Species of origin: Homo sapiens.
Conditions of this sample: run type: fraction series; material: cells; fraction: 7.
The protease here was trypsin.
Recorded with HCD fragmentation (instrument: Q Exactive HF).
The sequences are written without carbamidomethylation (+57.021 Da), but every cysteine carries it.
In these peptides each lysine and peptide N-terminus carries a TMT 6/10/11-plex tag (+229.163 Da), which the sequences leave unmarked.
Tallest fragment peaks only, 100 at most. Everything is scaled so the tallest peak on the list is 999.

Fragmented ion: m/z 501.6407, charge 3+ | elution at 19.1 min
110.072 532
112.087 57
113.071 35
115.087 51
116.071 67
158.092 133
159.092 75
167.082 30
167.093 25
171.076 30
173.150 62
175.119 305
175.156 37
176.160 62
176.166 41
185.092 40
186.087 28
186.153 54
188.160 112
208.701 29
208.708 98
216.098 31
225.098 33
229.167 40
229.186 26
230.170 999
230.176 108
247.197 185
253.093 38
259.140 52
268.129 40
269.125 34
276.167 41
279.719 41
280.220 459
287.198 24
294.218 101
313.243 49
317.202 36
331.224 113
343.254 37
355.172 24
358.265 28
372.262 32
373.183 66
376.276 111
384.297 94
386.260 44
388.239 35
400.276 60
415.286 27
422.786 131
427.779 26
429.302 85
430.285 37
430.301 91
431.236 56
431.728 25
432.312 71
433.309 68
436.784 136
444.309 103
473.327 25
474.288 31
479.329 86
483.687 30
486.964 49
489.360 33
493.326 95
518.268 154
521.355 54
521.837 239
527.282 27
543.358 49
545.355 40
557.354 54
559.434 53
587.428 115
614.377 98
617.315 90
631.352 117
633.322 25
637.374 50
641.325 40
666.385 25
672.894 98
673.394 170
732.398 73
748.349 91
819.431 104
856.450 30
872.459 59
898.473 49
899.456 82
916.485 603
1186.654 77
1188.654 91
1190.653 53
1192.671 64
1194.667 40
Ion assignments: y1 +R = 175.119, y2 +T = 276.167, y5 +GAN = 518.268, y6 +L = 631.352, y7 +T = 732.398, y8 +S = 819.431, y9 +P = 916.485, b1 +K = 587.428, b1(2+) = 294.218, b3(2+) +PS = 386.260, b4(2+) +T = 436.784, b5(2+) +L = 493.326, b6(2+) +G = 521.837, b7(2+) +A = 557.354, b8(2+) +N = 614.377, y1-17 = 158.092, y2-17 = 259.140, y3-17 = 373.183, y9-18 = 898.473, y9-17 = 899.456, b4-18(2+) = 427.779, a1 = 559.434, int. PSTLGA = 527.282, Imm-R-17 = 112.087, whole tag = 230.170
Candidate: KPSTLGANTR
Confidence in the match: high, 99%
PTMs: only the fixed ones | Chemical formula: C59[13C]8H117N17[15N]2O19 | Explained intensity: 42% | Protein: UDP-glucuronosyltransferase 2A3 (UGT2A3, Q6UWM9) | Residues: 341-350 | Precursor neutral mass: 1501.900 Da | Order taken from the database: none
Apparently also in the isolation window: SANMDHWQQR, 3+, precursor 501.24. Ions: b2 = 388.239, y3 = 431.236, y4 = 617.315, b4 = 633.322, b5 = 748.349